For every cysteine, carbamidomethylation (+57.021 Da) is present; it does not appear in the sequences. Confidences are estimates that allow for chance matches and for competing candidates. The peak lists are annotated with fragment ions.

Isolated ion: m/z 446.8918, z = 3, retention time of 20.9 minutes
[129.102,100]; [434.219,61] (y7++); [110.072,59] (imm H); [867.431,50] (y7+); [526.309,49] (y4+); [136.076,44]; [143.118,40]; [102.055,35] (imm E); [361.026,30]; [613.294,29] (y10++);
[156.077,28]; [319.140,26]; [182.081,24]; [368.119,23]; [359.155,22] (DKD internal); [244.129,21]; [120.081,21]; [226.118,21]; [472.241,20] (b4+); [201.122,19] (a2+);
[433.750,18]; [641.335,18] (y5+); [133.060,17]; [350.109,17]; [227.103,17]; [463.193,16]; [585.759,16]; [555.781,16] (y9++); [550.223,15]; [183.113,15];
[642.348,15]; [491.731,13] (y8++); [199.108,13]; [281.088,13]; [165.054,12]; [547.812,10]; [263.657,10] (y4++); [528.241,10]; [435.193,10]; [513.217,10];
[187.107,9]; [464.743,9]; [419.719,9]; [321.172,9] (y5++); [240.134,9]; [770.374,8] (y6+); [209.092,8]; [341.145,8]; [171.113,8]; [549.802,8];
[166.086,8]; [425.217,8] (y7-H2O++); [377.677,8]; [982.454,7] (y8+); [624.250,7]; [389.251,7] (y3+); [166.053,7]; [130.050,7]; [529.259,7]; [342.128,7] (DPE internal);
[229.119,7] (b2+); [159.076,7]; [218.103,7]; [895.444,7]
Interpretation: LDKDPEDHRTL
Conf.: very strong, 99%
Chemical formula: C56H91N17O21 | Explained intensity: 38% | Protein's organism: Homo sapiens

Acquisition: Sample origin: Homo sapiens. Digestion was done with chymotrypsin. The fragmentation method was HCD, and the measurements were made on Q Exactive Plus.